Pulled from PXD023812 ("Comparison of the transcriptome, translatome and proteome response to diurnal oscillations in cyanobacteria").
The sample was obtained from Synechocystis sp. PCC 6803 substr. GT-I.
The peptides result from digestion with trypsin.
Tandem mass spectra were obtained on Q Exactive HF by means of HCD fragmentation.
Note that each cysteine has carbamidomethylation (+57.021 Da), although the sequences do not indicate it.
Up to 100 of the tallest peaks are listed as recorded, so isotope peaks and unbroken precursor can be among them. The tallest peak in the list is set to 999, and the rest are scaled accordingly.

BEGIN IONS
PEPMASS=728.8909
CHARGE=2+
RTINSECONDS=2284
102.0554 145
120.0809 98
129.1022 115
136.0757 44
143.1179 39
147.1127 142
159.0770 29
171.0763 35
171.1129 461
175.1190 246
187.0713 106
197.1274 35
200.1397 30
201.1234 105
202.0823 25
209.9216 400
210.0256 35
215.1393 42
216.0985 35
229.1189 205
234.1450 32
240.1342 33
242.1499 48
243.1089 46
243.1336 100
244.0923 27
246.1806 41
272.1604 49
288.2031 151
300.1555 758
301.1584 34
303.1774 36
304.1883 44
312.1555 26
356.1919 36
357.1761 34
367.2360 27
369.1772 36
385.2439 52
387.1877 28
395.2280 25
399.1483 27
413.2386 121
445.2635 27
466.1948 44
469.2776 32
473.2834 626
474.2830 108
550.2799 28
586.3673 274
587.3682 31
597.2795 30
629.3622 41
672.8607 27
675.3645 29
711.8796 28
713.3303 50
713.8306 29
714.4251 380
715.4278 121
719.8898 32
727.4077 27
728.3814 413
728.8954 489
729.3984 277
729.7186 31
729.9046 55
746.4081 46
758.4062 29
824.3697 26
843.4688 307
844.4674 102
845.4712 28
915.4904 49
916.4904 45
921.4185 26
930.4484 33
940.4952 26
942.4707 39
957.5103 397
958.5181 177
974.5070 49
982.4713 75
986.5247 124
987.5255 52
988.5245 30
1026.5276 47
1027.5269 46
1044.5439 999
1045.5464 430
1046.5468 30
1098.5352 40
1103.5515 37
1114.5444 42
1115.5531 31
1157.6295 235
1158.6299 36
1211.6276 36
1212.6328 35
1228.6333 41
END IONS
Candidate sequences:
#1 LGELSNEQIGQIR [99%]
Mods: none; Calculated monoisotopic mass: 1455.7682 Da; Error: -0.6 ppm; Explained intensity: 70%; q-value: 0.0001; Protein's organism: Synechocystis sp.; Measured neutral mass: 1455.767 Da
Ions assigned:
- 175.12: y1
- 288.20: y2
- 473.28: y4
- 586.37: y5
- 714.43: y6
- 843.47: y7
- 957.51: y8
- 1044.54: y9
- 1157.63: y10
- 171.11: b2
- 300.16: b3
- 413.24: b4
- 1026.53: y9-H2O
- 395.23: b4-H2O
- 143.12: a2
- 272.16: a3
- 385.24: a4
- 719.89: prec-H2O++
- 728.90: prec++
- 159.08: GE-CO internal
- 187.07: GE internal
- 201.12: LS internal
- 202.08: SN internal
- 215.14: EL-CO internal
- 216.10: NE-CO internal
- 242.15: QI internal
- 243.13: EL internal
- 244.09: NE internal
- 387.19: GELS internal
- 102.06: Imm-E
- 301.16: b3 isotope
- 474.28: y4 isotope
- 587.37: y5 isotope
- 715.43: y6 isotope
- 729.40: prec++ isotope
- 729.90: prec++ 2nd isotope
- 844.47: y7 isotope
- 845.47: y7 2nd isotope
- 958.52: y8 isotope
- 1027.53: y9-H2O isotope
- 1045.55: y9 isotope
- 1046.55: y9 2nd isotope
- 1158.63: y10 isotope